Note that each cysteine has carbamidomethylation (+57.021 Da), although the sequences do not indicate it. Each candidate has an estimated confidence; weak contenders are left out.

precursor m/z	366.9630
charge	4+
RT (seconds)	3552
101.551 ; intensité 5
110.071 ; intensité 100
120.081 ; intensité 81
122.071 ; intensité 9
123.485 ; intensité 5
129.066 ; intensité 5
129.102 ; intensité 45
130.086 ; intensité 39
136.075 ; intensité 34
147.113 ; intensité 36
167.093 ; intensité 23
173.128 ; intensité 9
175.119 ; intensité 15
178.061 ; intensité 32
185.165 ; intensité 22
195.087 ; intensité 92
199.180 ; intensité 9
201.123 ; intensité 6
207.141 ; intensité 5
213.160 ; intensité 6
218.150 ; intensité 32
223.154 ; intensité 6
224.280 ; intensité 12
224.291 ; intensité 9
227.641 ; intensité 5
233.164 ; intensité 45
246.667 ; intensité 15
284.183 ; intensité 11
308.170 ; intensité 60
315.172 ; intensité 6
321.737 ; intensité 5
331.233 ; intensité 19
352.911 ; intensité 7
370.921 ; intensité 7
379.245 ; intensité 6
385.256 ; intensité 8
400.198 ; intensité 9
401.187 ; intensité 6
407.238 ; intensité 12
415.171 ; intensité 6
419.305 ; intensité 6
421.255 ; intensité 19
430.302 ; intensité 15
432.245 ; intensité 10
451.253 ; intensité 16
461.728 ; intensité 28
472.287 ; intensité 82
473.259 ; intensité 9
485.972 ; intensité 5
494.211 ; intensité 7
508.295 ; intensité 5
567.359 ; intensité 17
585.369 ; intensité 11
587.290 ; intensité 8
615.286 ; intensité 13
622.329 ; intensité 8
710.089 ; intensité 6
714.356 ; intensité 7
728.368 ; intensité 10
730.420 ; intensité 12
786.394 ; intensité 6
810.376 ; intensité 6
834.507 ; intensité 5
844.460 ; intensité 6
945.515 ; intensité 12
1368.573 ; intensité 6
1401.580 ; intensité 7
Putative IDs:
1. LGHIVTNYHVIAK (prob. 0.99)
Mods: none
Formula: C68H109N19O17
Monoisotopic mass: 1463.8249 Da
Precursor mass error: -1.4 ppm
Cleavages seen: 12 of 12
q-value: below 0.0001
Order taken from the database: none
Annotated peaks:
  147.113 y1
  218.150 y2
  331.233 y3
  430.302 y4
  567.359 y5
  284.183 y5++
  730.420 y6
  844.460 y7
  945.515 y8
  473.259 y8++
  432.245 y11+++
  451.253 y12+++
  308.170 b3
  421.255 b4
  129.102 y1-H2O
  130.086 y1-NH3
  201.123 y2-NH3
  207.141 y4-NH3++
  400.198 int YHV
  407.238 int GHIV
  415.171 int NYH
  110.071 imm(H)
  136.075 imm(Y)

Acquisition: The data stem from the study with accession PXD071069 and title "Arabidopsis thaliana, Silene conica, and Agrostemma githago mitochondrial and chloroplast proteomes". The study asks how loss of mitochondrial tRNA and ribosomal protein genes has reshaped the mitochondrial translation machinery, by comparing proteomes of purified mitochondria, purified chloroplasts and total leaf tissue across flowering plants with different mitochondrial gene content. Two biological replicates were taken per species and sample type. This subset holds the Arabidopsis thaliana purified chloroplast replicates. Proteolytic enzyme: trypsin. The measurements used Q Exactive HF as the mass spectrometer and HCD for fragmentation.